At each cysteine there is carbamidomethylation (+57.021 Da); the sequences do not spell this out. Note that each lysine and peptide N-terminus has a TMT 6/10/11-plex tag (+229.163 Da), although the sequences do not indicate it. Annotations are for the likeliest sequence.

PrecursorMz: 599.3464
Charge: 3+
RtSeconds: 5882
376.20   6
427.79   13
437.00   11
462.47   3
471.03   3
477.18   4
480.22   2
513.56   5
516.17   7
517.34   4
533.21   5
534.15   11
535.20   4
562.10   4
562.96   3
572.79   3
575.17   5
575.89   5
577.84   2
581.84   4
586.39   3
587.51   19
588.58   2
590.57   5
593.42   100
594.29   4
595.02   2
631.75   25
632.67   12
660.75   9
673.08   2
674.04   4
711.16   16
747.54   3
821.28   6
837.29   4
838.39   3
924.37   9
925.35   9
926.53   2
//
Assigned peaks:
| m/z | ion |
|---|---|
| 376.20 | y1 +K |
| 477.18 | y2 +T |
| 534.15 | y3 +G |
| 437.00 | y6++ +PQL |
| 480.22 | y7++ +S |
| 837.29 | b5 |
| 924.37 | b6 +S |
| 575.17 | b8++ +PQ |
| 631.75 | b9++ +L |
| 660.75 | b10++ +G |
| 711.16 | b11++ +T |
| 516.17 | y3-H2O |
| 427.79 | y6-H2O++ |
| 533.21 | a3 |
| 593.42 | precursor-H2O+++ |
| 535.20 | y3 isotope |
Match: TTELYSPQLGTK 0.98
Precursor error: +2.3 ppm
Matched intensity: 67%
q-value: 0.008

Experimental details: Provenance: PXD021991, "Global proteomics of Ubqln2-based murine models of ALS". The study covers Homo sapiens and Mus musculus. Sample details: material: hippocampus; tmt channels: Ubqln2 knockout and wild type littermates mixed; method: TMT10-plex SPS-MS3, Orbitrap Fusion; fraction: 9. Digestion was done with trypsin. Fragmentation was done with CID. Fragments were measured at unit resolution, so match them within 0.5 m/z.